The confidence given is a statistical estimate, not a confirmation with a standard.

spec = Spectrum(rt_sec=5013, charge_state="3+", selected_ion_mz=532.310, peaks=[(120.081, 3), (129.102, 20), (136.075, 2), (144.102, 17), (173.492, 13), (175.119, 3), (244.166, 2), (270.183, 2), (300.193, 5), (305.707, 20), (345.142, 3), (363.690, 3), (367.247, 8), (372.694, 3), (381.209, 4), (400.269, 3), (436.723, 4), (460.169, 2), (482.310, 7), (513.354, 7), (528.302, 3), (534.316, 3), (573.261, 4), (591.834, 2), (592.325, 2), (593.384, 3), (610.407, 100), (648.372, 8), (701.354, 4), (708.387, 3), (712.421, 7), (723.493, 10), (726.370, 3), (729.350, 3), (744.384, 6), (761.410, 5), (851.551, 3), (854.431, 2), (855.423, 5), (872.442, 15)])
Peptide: LK[Carboxymethyl]LDSEQLPLRPK
P(correct): 0.55
Other contenders: something else, probability 0.45
Measured neutral mass: 1593.908 Da
Interpreted peaks:
129.102	y1-H2O
244.166	y2
300.193	b2
305.707	y5^2
345.142	int. SEQ
363.690	b6-H2O^2
367.247	int. PLR
372.694	b6^2
400.269	y3
436.723	b7^2
460.169	int. DSEQ
513.354	y4
528.302	b4
534.316	y9^2
591.834	y10^2
593.384	y5-NH3
610.407	y5
648.372	y11^2
723.493	y6
726.370	b6-H2O
744.384	b6
851.551	y7
854.431	b7-H2O
872.442	b7

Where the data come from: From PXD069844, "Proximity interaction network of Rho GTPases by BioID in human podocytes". The sample material stems from Homo sapiens. The sample: material: immortalized podocytes, streptavidin pulldown; treatment: BioID bait Cdc42; genotype: wild type. Enzymatic digestion was performed using trypsin. Tandem mass spectra were obtained on Orbitrap Fusion.